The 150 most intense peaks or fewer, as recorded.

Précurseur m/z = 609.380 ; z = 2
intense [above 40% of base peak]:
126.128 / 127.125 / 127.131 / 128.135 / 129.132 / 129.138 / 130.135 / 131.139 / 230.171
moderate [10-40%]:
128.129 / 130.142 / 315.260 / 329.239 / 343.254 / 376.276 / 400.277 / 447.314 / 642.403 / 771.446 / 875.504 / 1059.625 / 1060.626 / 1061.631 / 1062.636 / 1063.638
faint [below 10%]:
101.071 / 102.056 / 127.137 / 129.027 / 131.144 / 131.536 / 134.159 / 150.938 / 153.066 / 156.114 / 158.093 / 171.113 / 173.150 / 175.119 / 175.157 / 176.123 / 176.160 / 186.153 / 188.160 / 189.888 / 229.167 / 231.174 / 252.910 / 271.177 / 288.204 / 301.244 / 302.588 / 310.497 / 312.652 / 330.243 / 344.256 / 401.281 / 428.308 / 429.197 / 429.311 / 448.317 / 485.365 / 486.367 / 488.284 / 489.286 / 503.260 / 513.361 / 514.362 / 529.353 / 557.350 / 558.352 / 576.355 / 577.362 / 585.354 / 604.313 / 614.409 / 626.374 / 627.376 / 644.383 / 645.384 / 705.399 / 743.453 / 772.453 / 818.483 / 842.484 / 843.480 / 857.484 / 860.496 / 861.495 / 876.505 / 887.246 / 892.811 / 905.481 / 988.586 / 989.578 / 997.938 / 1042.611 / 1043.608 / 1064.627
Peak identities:
| m/z | ion |
|---|---|
| 376.276 | y1 |
| 447.314 | y2 |
| 576.355 | y3 |
| 705.399 | y4 |
| 818.483 | y5 |
| 875.504 | y6 |
| 343.254 | b1 |
| 400.277 | b2 |
| 513.361 | b3 |
| 642.403 | b4 |
| 771.446 | b5 |
| 842.484 | b6 |
| 315.260 | a1 |
| 485.365 | a3 |
| 614.409 | a4 |
| 743.453 | a5 |
| 429.197 | internal-GLEE |
| 102.056 | immonium E |
| 230.171 | cleaved tag |
| 126.128 | tag reporter |
| 127.125 | tag reporter |
| 127.131 | tag reporter |
| 127.137 | tag reporter |
| 128.129 | tag reporter |
| 128.135 | tag reporter |
| 129.132 | tag reporter |
| 129.138 | tag reporter |
| 130.135 | tag reporter |
| 130.142 | tag reporter |
| 131.139 | tag reporter |
| 131.144 | tag reporter |
| 231.174 | cleaved tag 13C |
| 344.256 | b1 13C |
| 401.281 | b2 13C |
| 448.317 | y2 13C |
| 486.367 | a3 13C |
| 514.362 | b3 13C |
| 577.362 | y3 13C |
| 772.453 | b5 13C |
| 876.505 | y6 13C |
Putative peptide: (tmt)-LGLEEAK(tmt) (prob. 99%)
Elemental formula: C49[13C]8H98N10[15N]2O16
Monoisotopic mass: 1216.7433 Da
Share of listed intensity explained: 80%
From protein: Nebulin (Neb, A0A571BF58)
Protein positions: 2755-2761
Organism: Mus musculus
Observed mass: 1216.745 Da

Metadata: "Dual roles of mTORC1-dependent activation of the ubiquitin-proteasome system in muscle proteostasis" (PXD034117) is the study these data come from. This one is from Mus musculus. Digestion was done with trypsin. Mass spectrometer: Q Exactive HF.